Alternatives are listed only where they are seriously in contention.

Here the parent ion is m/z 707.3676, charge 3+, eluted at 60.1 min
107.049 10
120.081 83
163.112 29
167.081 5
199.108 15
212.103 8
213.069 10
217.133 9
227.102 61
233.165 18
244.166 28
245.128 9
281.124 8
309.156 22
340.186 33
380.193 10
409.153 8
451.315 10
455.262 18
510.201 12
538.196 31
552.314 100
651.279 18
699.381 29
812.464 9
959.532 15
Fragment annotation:
- y5+, 552.314
- imm(F), 120.081
- int(PE), 227.102
- int(PEL), 340.186
- b5+, 538.196
- y6+, 699.381
- y2+, 244.166
- int(PPN), 309.156
- y4+, 455.262
- b6+, 651.279
- y8+, 959.532
- int(PE-CO), 199.108
- a5+, 510.201
- a2+, 213.069
- y7+, 812.464
- int(FP-CO), 217.133
- int(FP), 245.128
- int(PN), 212.103
- b4+, 409.153
Sequence: C[+39.9949]PAPELLGGPSVFIFPPNPK
Assignment confidence: long shot, 35%
Neutral mass: 2119.081 Da

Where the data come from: The biological material was derived from Equus caballus. Recorded for this sample: material: synovial fluid; extract: native (no depletion). Protease for the digest: trypsin. These spectra were measured on Q Exactive.